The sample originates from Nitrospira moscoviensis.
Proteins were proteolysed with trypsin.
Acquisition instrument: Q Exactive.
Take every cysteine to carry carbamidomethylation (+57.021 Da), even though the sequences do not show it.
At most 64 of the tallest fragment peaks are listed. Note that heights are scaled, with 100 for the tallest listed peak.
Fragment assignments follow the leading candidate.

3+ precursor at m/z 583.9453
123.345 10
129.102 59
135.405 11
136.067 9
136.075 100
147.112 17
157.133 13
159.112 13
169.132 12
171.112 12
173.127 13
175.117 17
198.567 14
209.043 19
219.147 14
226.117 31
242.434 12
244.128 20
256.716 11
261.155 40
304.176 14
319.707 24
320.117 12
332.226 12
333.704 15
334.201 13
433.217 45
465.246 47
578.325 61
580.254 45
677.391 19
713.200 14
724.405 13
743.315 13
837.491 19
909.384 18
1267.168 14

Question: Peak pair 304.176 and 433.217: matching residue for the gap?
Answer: The two peaks differ by 129.041; this matches glutamate (E), residue mass 129.043.

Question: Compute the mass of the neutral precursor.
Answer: 1748.814 Da, the result of (m/z minus 1.00728) times 3.

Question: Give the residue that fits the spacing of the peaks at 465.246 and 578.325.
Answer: Difference 113.079, in line with leucine or isoleucine (L/I) (residue mass 113.084).

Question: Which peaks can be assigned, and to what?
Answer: 129.10 -> y1-H2O+, 136.08 -> imm(Y), 147.11 -> y1+, 171.11 -> int LG, 244.13 -> y2-NH3+, 261.16 -> y2+, 304.18 -> b2+, 433.22 -> b3+, 465.25 -> y4+, 578.33 -> y5+, 580.25 -> b4+, 677.39 -> y6+, 743.32 -> b5+

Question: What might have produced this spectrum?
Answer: RFEM(+15.99)YNDTVLGFNK (prob. 99%)

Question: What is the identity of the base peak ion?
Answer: m/z 136.075 is assigned as imm(Y), that is, the immonium ion of tyrosine.